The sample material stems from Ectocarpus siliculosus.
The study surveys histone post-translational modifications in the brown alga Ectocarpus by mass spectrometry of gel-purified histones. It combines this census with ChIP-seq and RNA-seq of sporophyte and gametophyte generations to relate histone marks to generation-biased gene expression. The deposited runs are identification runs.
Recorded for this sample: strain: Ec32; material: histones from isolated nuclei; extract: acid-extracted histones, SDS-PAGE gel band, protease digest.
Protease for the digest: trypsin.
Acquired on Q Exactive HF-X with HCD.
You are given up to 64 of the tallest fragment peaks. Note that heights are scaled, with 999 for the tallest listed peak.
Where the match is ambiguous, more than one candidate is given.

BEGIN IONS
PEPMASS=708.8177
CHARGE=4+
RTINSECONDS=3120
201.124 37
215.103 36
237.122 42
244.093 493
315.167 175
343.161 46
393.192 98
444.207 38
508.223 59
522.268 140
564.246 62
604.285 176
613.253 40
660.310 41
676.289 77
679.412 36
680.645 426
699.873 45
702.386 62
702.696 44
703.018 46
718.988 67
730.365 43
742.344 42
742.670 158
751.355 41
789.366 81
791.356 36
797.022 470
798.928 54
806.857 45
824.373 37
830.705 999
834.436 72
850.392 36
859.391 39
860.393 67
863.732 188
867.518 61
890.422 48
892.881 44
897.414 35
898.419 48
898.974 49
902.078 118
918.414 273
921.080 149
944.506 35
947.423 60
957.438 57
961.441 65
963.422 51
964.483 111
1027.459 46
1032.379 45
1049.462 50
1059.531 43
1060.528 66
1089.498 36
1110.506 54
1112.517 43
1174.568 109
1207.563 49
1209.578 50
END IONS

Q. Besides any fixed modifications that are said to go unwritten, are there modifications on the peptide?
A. No, nothing to report.

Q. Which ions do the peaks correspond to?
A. y22+++ 830.705, b3 244.093, y21+++ 797.022, y18+++ 680.645, b18-NH3++ 918.414, y23+++ 863.732, a4 315.167, y20+++ 742.670, y25+++ 921.080, y24+++ 902.078, y3 393.192, y19+++ 718.988, b19-H2O++ 961.441, y9++ 564.246, y4 508.223, b20++ 1027.459, b4 343.161, y14++ 806.857, y16++ 892.881, y13++ 742.344, b5 444.207, int(VT) 201.124, int(DV) 215.103

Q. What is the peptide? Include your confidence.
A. AGDVTYADVRGDEGVAEFSNRDDMSR
Chance of being right: 0.99
Alternative assignments: none

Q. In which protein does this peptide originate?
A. Similar to arginine/serine-rich splicing factor 7 (Esi_0638_0002, D7G5E4), residues 148 to 173.

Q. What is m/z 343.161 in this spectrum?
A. That peak, m/z 343.161, is b4: the first 4 residues (AGDV), charge 1+.